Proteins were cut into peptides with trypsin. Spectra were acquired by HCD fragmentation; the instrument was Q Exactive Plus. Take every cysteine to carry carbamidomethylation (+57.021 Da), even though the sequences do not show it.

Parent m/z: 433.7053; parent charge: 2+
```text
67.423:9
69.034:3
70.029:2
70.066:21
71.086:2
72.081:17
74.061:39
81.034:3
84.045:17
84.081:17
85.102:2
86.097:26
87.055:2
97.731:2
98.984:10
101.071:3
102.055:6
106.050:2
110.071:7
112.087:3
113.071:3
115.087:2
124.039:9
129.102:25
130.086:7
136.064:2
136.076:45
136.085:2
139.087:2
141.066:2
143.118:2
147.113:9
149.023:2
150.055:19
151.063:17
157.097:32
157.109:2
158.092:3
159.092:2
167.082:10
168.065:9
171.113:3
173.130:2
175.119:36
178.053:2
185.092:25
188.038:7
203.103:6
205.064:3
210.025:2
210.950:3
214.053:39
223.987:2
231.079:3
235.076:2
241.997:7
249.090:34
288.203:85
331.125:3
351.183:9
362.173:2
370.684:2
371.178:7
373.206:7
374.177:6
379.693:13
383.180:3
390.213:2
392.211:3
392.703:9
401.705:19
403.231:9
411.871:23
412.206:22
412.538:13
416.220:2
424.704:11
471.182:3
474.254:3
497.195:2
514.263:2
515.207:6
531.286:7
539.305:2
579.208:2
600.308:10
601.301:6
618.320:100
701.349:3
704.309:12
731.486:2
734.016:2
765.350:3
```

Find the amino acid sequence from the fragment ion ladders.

The precursor at m/z 433.7053 with charge 2+ has a neutral mass of 865.396 Da.

y series (read from the C-terminus; start 19.018, water plus a proton):
y1 175.119: +156.101 = R
y2 288.203: +113.084 = L/I
y3 403.231: +115.028 = D
y4 531.286: +128.055 = Q
y5 618.320: +87.034 = S
y6 765.350: +147.030 = M(+15.99)
Taking the last y ion from MH+ leaves 101.05 = T

b ions, from the N-terminus, starting at a proton (1.007):
b2 249.090: +248.083 = maybe M(+15.99) + T; order not shown
b? 579.208: +330.118 = a stretch of undetermined residues
Whole peptide (MH+, less water) minus the last b ion: 269.18 = maybe L/I + R; order not shown

matched_peptide = TM(ox)SQDLR; calculated_mass = 865.396 Da. The mass differences alone cannot distinguish L from I.

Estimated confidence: 99%
Annotated peaks:
  175.119 y1 +R
  288.203 y2 +L
  403.231 y3 +D
  531.286 y4 +Q
  618.320 y5 +S
  765.350 y6 +M(ox)
  383.180 y6^2+
  249.090 b2 +TM(ox)
  579.208 b5 +SQD
  157.109 y1-H2O
  158.092 y1-NH3
  514.263 y4-NH3
  600.308 y5-H2O
  351.183 y6-CH4SO^2+
  374.177 y6-H2O^2+
  185.092 b2-CH4SO
  231.079 b2-H2O
  515.207 b5-CH4SO
  74.061 a1
  401.705 precursor-CH4SO^2+
  424.704 precursor-H2O^2+
  331.125 int SQD
  84.045 Imm-Q-NH3
  86.097 Imm-L/I
  101.071 Imm-Q
  112.087 Imm-R-NH3